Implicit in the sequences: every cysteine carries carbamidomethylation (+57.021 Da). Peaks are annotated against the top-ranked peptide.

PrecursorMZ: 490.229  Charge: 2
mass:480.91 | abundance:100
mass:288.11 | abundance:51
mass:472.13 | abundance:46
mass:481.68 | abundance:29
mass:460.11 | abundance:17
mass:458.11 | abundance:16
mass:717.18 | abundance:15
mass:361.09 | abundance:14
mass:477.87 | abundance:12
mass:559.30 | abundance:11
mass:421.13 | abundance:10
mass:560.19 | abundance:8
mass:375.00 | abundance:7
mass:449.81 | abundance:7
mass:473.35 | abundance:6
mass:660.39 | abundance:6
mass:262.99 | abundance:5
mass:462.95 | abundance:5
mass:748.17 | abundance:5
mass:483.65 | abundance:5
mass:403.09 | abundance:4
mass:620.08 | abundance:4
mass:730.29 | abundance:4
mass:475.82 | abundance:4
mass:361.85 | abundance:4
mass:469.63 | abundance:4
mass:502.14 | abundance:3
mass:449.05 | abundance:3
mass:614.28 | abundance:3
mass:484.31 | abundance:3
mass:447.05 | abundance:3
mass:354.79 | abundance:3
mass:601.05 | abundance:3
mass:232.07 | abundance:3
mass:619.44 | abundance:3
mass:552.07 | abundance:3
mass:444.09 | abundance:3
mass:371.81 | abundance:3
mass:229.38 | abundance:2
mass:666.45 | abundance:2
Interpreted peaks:
y2 +GR: 232.07
y3 +E: 361.09
y4 +V: 460.11
y5 +V: 559.30
y6 +T: 660.39
y7 +G: 717.18
b2 +M[Oxidation]D: 262.99
b4 +GT: 421.13
b7 +VVE: 748.17
b4-H2O: 403.09
b5-H2O: 502.14
b7-H2O: 730.29
precursor-H2O++: 480.91
Candidate sequences:
  M[Oxidation]DGTVVEGR (prob. 99%)
Modified residues: oxidation on M1; Organism: Ceratopteris richardii; Precursor neutral mass: 978.443 Da; Stretches of unproven order: M1-D2, G8-R9

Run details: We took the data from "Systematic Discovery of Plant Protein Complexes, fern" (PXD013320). The material is from Ceratopteris richardii. The sample: run type: fraction series; material: frond extract; extract: native extract, size exclusion chromatography. Proteolysis: trypsin. Run on Orbitrap Fusion. Expect fragment mass errors of up to 0.5 m/z.